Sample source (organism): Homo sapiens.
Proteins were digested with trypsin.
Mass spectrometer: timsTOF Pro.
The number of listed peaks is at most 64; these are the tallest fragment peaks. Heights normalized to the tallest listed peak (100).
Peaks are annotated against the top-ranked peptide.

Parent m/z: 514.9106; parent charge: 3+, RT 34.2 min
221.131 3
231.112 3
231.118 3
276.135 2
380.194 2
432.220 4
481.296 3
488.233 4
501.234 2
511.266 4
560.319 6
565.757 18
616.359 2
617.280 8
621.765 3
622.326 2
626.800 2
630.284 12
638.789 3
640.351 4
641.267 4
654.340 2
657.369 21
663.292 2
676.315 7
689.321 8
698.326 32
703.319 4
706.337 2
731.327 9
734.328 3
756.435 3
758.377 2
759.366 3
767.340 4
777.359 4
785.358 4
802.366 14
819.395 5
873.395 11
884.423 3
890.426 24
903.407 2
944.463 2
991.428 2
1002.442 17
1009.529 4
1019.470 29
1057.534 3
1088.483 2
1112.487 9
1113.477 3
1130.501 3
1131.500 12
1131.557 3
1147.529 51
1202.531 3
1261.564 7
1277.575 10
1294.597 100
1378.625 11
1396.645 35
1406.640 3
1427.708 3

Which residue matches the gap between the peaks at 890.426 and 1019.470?
Subtraction gives 129.044, which matches the residue mass of glutamate (E) (129.043).

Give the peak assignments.
221.131 (a2), 231.112 (b2-H2O), 276.135 (int(FQ)), 501.234 (y8-H2O(2+)), 565.757 (y9-NH3(2+)), 617.280 (y4-NH3), 689.321 (y11-H2O(2+)), 698.326 (y11(2+)), 731.327 (y5-NH3), 777.359 (b7-H2O), 802.366 (y6-NH3), 819.395 (y6), 873.395 (y7-NH3), 890.426 (y7), 1002.442 (y8-NH3), 1019.470 (y8), 1130.501 (y9-NH3), 1147.529 (y9), 1277.575 (y10-NH3), 1294.597 (y10), 1378.625 (y11-NH3)

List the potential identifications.
FTFQEAANEC[+71.0371]RR
Assignment confidence: 99%
Alternatives: n/a

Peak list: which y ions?
y6, y7, y8, y9, y10 and y11.

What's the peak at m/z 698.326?
Ion: y11(2+). m/z: 698.326. Corresponds to the last 11 residues (TFQEAANECRR), charge 2+.